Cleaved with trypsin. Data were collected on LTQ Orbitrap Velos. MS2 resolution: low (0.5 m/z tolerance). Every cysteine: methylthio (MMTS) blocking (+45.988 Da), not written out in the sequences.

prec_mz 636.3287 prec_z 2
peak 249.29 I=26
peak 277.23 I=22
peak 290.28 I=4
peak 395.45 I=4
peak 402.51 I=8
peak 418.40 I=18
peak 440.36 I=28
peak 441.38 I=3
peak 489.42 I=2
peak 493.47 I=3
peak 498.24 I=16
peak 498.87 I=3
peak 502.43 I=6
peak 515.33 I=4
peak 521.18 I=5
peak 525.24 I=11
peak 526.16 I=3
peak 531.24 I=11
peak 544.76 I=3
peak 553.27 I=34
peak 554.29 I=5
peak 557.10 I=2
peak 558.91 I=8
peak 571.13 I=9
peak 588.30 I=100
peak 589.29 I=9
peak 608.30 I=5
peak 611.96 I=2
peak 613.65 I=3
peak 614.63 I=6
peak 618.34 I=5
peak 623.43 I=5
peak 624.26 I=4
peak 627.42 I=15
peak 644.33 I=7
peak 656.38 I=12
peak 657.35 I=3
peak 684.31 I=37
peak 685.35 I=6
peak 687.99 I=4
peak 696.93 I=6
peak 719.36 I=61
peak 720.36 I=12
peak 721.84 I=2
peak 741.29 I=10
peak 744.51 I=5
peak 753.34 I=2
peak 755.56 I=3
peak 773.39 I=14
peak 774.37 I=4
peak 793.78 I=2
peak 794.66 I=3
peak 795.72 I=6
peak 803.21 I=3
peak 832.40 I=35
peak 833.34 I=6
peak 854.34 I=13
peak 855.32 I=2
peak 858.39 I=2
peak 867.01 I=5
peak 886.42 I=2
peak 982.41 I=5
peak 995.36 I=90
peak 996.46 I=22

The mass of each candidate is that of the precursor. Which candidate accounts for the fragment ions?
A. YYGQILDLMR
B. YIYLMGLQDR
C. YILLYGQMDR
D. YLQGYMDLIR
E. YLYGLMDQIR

YIYLMGLQDR (B).

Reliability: 99%
Interpreted peaks: 277.23 b2; 440.36 b3; 441.38 b3 M+1; 498.24 y8²⁺; 525.24 a4; 531.24 y4; 553.27 b4; 554.29 b4 M+1; 588.30 y5; 589.29 y5 M+1; 627.42 p-H2O²⁺; 684.31 b5; 685.35 b5 M+1; 719.36 y6; 720.36 y6 M+1; 741.29 b6; 832.40 y7; 833.34 y7 M+1; 854.34 b7; 855.32 b7 M+1; 982.41 b8; 995.36 y8; 996.46 y8 M+1